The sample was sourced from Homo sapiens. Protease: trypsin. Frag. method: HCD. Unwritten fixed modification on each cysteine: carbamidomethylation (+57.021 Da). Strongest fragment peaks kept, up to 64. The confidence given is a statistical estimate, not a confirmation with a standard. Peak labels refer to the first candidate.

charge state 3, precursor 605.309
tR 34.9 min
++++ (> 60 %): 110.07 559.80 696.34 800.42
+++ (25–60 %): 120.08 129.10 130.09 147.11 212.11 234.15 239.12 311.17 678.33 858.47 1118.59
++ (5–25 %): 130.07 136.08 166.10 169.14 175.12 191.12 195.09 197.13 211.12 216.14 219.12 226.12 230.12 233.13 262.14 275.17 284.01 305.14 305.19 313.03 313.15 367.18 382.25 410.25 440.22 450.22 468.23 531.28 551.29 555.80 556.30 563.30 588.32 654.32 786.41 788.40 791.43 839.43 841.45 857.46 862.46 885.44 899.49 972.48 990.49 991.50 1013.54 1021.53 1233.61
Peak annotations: 147.11 y1 +K, 234.15 y2 +S, 305.19 y3 +A, 588.32 y5 +PW, 858.47 y7 +NR, 1021.53 y8 +Y, 1118.59 y9 +P, 559.80 y9++, 1233.61 y10 +D, 788.40 y13++ +QTL, 239.12 b2 +HT, 367.18 b3 +Q, 468.23 b4 +T, 696.34 b6 +LD, 129.10 y1-H2O, 130.09 y1-NH3, 216.14 y2-H2O, 841.45 y7-NH3, 551.29 y9-NH3++, 450.22 b4-H2O, 563.30 b5-H2O, 678.33 b6-H2O, 211.12 a2, 212.11 int TQ-H2O, 230.12 int TQ, 531.28 int PYNR, 110.07 Imm-H, 136.08 Imm-Y
Peptide call: HTQTLDPYNRPWASK
How sure: confident, 99%
Could also be: none
Calculated monoisotopic mass: 1812.8907 Da
From protein: Zinc finger protein 318 (ZNF318, Q5VUA4)
Organism: Homo sapiens